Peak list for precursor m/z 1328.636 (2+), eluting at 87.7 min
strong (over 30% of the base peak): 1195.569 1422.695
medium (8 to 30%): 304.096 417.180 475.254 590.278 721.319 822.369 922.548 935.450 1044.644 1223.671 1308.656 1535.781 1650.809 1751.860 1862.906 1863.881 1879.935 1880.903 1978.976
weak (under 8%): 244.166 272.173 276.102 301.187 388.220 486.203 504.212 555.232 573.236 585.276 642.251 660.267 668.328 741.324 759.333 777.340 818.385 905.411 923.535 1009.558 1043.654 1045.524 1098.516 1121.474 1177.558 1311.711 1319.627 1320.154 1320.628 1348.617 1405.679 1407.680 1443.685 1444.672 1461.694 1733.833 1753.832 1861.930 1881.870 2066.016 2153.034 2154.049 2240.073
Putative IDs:
1. C(cam)E(me)LSSSVQTDINLPYLTMDSSGPK (highly likely, 90%)
PTMs: carbamidomethylation on C1 and methylation on E2 | Formula: C112H182N28O42S2 | Share of listed intensity explained: 76% | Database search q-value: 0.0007 | Protein match: Stress-70 protein, mitochondrial (HSPA9, P38646)
Peak assignments: 244.166 y(2), 301.187 y(3), 388.220 y(4), 475.254 y(5), 590.278 y(6), 721.319 y(7), 822.369 y(8), 935.450 y(9), 1098.516 y(10), 1195.569 y(11), 1308.656 y(12), 1422.695 y(13), 1535.781 y(14), 1650.809 y(15), 1751.860 y(16), 1879.935 y(17), 1978.976 y(18), 2066.016 y(19), 2153.034 y(20), 2240.073 y(21), 304.096 b(2), 417.180 b(3), 504.212 b(4), 777.340 b(7), 905.411 b(8), 1121.474 b(10), 1348.617 b(12), 1461.694 b(13), 1177.558 y(11)-H2O, 1405.679 y(13)-NH3, 1733.833 y(16)-H2O, 1862.906 y(17)-NH3, 486.203 b(4)-H2O, 573.236 b(5)-H2O, 660.267 b(6)-H2O, 759.333 b(7)-H2O, 1443.685 b(13)-H2O, 1444.672 b(13)-NH3, 276.102 a(2), 1319.627 parent-H2O²⁺, 2154.049 y(20) 13C

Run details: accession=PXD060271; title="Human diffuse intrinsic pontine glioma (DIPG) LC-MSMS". In terms of species, the sample is from Homo sapiens. The protease here was trypsin. Acquisition: HCD on Q Exactive HF.